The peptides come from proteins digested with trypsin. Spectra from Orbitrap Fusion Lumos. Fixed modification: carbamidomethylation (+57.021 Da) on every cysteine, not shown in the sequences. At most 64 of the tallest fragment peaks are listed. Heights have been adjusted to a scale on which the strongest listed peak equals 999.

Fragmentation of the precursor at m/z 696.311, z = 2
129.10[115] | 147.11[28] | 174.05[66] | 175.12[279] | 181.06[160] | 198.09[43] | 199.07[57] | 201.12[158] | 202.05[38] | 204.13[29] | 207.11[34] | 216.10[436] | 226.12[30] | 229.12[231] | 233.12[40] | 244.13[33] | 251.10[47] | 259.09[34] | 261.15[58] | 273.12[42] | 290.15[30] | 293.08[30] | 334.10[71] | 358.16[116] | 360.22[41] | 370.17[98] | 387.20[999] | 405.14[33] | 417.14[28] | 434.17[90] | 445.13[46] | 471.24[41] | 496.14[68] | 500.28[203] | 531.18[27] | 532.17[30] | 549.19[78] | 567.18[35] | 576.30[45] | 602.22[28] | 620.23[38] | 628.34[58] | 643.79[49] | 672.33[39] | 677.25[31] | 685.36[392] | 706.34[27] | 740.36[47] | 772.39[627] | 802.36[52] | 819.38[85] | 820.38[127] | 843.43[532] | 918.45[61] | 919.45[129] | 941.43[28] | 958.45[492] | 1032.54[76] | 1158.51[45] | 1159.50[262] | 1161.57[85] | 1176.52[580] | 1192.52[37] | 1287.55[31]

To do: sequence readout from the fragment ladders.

The 2+ precursor ion, m/z 696.311, has neutral mass 1390.607 Da.

From the C-terminus, the y series, with water plus one proton (19.018) as its origin:
y1 175.12: +156.10 = R
y2 290.15: +115.03 = D
y3 387.20: +97.05 = P
y4 500.28: +113.08 = L/I
y5 628.34: +128.06 = Q
y6 685.36: +57.02 = G
y7 772.39: +87.03 = S
y8 843.43: +71.04 = A
y9 958.45: +115.02 = D
y ion 1176.52: +218.07 = perhaps A + M(+15.99), or M + S (order unknown)
Intact peptide (MH+) less the final y ion: 215.09 = perhaps N + T, or Q + S (order unknown)

b series, read from the N-terminus, starting from a proton (1.007):
b2 216.10: +215.09 = perhaps N + T, or Q + S (order unknown)
b ion 434.17: +218.07 = perhaps A + M(+15.99), or M + S (order unknown)
b ion 549.19: +115.02 = D
b ion 620.23: +71.04 = A

The steps fix <gap 215.09><gap 218.07>DASGQLPDR, where a mass stands for residues that they leave open. L is written for L/I.

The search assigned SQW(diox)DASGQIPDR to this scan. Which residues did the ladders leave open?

215.09 = SQ (calculated 215.091)
218.07 = W(diox) (calculated 218.069)
Peptide mass: 1390.611 Da (calculated).

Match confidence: fairly high, 90%
Ions assigned:
175.12 → y1
290.15 → y2
387.20 → y3
500.28 → y4
628.34 → y5
685.36 → y6
772.39 → y7
843.43 → y8
958.45 → y9
1176.52 → y10
216.10 → b2
434.17 → b3
549.19 → b4
620.23 → b5
273.12 → y2-NH3
370.17 → y3-NH3
941.43 → y9-NH3
1158.51 → y10-H2O
1159.50 → y10-NH3
1287.55 → y11-NH3
643.79 → y11-H2O++
198.09 → b2-H2O
199.07 → b2-NH3
417.14 → b3-NH3
531.18 → b4-H2O
532.17 → b4-NH3
602.22 → b5-H2O
334.10 → W(diox)D internal
405.14 → W(diox)DA internal